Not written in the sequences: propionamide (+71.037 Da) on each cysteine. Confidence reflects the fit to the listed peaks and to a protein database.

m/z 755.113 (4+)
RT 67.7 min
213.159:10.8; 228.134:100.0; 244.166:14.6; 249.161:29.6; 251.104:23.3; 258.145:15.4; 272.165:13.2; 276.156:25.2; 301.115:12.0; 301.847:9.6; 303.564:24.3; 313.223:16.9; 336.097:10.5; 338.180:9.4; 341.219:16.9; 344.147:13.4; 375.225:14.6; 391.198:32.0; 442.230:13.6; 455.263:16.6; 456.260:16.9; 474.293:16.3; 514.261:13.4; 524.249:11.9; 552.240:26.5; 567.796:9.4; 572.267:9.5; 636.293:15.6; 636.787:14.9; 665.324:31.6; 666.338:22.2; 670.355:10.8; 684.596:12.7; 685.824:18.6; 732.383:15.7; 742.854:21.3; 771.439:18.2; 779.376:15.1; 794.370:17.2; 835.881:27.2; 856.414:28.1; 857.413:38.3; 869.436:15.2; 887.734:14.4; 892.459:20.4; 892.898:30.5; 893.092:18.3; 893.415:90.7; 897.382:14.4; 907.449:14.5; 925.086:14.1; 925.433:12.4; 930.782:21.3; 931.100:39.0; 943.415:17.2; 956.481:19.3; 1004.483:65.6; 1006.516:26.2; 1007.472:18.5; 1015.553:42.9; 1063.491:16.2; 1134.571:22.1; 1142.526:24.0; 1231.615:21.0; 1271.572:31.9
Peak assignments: [(228.134, "b(3)"), (258.145, "y(2)-H2O"), (276.156, "y(2)"), (301.115, "internal NGE"), (313.223, "a(4)"), (341.219, "b(4)"), (344.147, "internal VED"), (375.225, "y(3)"), (474.293, "y(4)"), (514.261, "y(9)^2"), (567.796, "b(11)^2"), (636.293, "y(11)^2"), (685.824, "y(12)^2"), (732.383, "y(6)"), (742.854, "y(13)^2"), (779.376, "b(8)"), (835.881, "y(15)^2"), (869.436, "y(7)"), (892.459, "b(9)"), (892.898, "y(16)^2"), (893.092, "y(24)^3"), (930.782, "y(25)^3"), (956.481, "y(8)"), (1063.491, "y(19)^2"), (1134.571, "b(11)"), (1142.526, "y(10)"), (1271.572, "y(11)")]
Possible identities:
- AGVLADDHLIEVNGENVEDASHEEVVEK, secure, 99%
Modified residues: none
Matched intensity: 41%
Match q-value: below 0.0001
Precursor neutral mass: 3016.423 Da
Order not fixed by the main ion series: A1-V3, A5-H8, I10-E11, G14-E15, E27-K28
Likely interfering peptide: YLNIFGESQPNPK, 2+, precursor 753.88. Ions: y(2) 244.166, b(3) 391.198, y(4) 455.263, y(6) 670.355, y(8) 856.414

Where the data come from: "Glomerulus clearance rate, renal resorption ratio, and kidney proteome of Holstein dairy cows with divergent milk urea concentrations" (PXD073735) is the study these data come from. The sample was sourced from Bos taurus. Conditions of this sample: strain: German Holstein; material: kidney cortex and medulla; medium: total mixed ration, 15% crude protein. Digestion of the proteins employed trypsin. Mass spectrometer: Q Exactive HF.